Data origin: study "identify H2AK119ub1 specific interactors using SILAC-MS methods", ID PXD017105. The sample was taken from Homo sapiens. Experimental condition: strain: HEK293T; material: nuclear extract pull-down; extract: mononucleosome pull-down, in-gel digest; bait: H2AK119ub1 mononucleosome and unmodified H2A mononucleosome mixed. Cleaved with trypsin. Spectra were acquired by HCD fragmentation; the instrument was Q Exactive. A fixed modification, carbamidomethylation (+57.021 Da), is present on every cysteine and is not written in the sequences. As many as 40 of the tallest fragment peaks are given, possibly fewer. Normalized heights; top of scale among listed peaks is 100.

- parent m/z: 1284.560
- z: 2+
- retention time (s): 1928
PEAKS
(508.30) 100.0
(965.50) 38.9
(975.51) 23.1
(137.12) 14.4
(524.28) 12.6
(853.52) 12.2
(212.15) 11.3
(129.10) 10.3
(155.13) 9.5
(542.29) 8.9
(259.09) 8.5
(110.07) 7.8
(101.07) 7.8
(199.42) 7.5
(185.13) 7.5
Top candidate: ALSQAAVEEEEEEEEEEEPAQGK[Label:13C(6)15N(2)], probability 60%
Observed mass: 2567.105 Da
Assigned peaks: 155.13 y1; 212.15 y2; 508.30 y5; 185.13 b2; 542.29 b6; 137.12 y1-H2O; 524.28 b6-H2O; 259.09 EE internal; 101.07 immonium Q